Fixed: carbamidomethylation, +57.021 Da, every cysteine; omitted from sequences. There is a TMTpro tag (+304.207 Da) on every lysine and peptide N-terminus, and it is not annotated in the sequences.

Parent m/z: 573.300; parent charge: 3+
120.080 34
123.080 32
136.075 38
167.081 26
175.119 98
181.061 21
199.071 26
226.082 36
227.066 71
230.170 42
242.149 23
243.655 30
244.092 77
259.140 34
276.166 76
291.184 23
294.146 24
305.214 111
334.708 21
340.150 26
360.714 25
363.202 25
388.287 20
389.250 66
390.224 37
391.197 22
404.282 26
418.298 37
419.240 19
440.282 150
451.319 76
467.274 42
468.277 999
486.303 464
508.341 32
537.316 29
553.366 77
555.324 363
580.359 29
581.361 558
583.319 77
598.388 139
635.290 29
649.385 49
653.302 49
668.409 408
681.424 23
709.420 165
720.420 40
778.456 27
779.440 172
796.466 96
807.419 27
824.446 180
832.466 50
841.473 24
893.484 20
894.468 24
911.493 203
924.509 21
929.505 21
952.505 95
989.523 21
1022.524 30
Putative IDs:
#1 YLQDQLS[Phospho]PLTR | 99%
Intensity explained: 75%
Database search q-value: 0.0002
Source protein: TNFAIP3-interacting protein 1 (Tnip1, Q9WUU8)
Residues: 410-420
Protein's organism: Mus musculus
Neutral mass: 1716.878 Da
Residues whose order the peaks leave open: none
Assigned peaks: 136.075 imm. Y; 175.119 y1+; 242.149 internal LQ; 243.655 y4++; 244.092 internal QD; 259.140 y2-NH3+; 276.166 y2+; 305.214 whole tag; 334.708 y6-H3PO4++; 389.250 y3+; 440.282 a1+; 468.277 b1+; 486.303 y4+; 553.366 a2+; 555.324 y5-H3PO4+; 581.361 b2+; 635.290 y5-H2O+; 653.302 y5+; 668.409 y6-H3PO4+; 681.424 a3+; 709.420 b3+; 796.466 y7-H3PO4+; 807.419 b4-NH3+; 824.446 b4+; 911.493 y8-H3PO4+; 924.509 a5+; 952.505 b5+

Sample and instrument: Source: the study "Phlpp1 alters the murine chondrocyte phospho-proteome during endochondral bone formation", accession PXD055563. Organism(s): Mus musculus. Proteolysis: trypsin. Note that the instrument was Orbitrap Fusion Lumos.